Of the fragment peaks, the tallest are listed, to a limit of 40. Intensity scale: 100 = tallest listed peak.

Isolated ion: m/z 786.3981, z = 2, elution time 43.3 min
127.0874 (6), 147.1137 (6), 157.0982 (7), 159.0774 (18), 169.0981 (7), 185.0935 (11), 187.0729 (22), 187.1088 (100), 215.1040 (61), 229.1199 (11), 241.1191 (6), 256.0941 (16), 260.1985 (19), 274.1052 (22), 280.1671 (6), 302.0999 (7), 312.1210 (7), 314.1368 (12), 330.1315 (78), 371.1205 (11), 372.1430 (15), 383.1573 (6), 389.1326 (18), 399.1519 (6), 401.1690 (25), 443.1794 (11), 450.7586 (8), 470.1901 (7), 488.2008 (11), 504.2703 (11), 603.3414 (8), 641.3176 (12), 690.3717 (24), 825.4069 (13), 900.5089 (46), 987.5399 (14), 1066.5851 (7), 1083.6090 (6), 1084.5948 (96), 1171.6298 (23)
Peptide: DVDASPSPLSVQ[Deamidated]DLK
Estimated confidence: firm
Mass error: +5.7 ppm
Explained intensity: 85%
Protein match: SURP and G-patch domain-containing protein 1 (SUGP1, Q8IWZ8)
Protein's organism: Homo sapiens
Neutral mass: 1570.782 Da
Order taken from the database: D1-V2, P8-L9, Q12-D13
Peaks accounted for: y1 at 147.1137; int. SP-CO at 157.0982; int. AS at 159.0774; int. SP at 185.0935; int. DA at 187.0729; a2 at 187.1088; b2 at 215.1040; int. VQ[Deamidated] at 229.1199; int. DAS-H2O at 256.0941; y2 at 260.1985; int. DAS at 274.1052; b3-H2O at 312.1210; b3 at 330.1315; b4-H2O at 383.1573; b4 at 401.1690; y8++ at 450.7586; b5-H2O at 470.1901; b5 at 488.2008; y4 at 504.2703; y5 at 603.3414; int. PLSVQ[Deamidated]D at 641.3176; y6 at 690.3717; y8 at 900.5089; y9 at 987.5399; y10-H2O at 1066.5851; y10 at 1084.5948; y11 at 1171.6298

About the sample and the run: The specimen is from Homo sapiens. The digestion used trypsin. Fragmentation method: HCD.